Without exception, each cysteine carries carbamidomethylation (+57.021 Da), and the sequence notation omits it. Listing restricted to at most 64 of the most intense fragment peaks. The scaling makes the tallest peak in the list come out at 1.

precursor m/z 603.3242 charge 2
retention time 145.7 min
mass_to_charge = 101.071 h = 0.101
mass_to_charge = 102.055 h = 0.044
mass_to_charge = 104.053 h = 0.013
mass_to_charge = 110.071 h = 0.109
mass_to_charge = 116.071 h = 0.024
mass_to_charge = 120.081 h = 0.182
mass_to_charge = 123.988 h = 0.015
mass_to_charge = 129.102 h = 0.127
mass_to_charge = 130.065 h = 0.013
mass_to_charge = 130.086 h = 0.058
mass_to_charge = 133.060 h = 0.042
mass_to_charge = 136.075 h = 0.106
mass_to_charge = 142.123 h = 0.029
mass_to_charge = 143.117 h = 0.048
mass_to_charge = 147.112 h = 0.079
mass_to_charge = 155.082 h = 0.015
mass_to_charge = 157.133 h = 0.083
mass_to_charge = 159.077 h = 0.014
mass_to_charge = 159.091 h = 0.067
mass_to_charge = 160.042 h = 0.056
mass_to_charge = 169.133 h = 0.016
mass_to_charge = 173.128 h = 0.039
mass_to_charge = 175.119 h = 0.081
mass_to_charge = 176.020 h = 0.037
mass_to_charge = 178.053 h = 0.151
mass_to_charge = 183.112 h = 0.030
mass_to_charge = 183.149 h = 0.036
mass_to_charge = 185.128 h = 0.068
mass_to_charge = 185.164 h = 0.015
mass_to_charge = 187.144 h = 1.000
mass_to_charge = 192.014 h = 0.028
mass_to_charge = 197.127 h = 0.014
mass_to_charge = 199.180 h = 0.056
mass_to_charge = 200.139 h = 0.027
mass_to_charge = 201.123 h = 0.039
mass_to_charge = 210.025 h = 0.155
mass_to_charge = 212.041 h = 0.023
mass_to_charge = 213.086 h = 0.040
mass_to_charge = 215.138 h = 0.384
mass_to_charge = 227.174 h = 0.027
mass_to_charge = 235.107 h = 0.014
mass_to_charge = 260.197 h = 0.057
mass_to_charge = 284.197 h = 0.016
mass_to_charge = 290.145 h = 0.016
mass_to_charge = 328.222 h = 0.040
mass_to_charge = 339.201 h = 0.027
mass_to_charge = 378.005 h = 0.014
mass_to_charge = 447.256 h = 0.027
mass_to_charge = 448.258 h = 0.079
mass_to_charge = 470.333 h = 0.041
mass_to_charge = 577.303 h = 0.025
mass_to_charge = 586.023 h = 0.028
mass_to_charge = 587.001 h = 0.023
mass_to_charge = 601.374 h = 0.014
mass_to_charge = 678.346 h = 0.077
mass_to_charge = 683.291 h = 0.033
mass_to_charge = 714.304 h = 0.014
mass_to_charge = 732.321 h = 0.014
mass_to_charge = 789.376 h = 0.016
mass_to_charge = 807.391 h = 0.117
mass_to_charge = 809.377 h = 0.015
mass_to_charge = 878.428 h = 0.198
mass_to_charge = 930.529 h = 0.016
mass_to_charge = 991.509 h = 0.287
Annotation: [(102.06, "Imm-E"), (104.05, "Imm-M"), (129.10, "y1-H2O+"), (130.09, "y1-NH3+"), (147.11, "y1+"), (157.13, "int. LA-CO"), (185.13, "int. LA"), (187.14, "a2+"), (197.13, "b2-H2O+"), (199.18, "int. IL-CO"), (215.14, "b2+"), (227.17, "int. IL"), (260.20, "y2+"), (328.22, "b3+"), (448.26, "y4+"), (577.30, "y5+"), (678.35, "y6+"), (789.38, "y7-H2O+"), (807.39, "y7+"), (878.43, "y8+"), (991.51, "y9+")]
Candidate sequences:
- TILAETEGMLK (prob. 99%)
Formula: C52H92N12O18S
Explained intensity: 61%
Cleavages seen: 8 of 10
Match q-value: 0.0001
Precursor neutral mass: 1204.634 Da

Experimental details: Species listed for the study: Homo sapiens and Mus musculus. The sample: material: heart; time: neonatal (postnatal day 1); extract: mitochondria-enriched protein extract. Proteolysis was carried out with trypsin. Instrument: Q Exactive.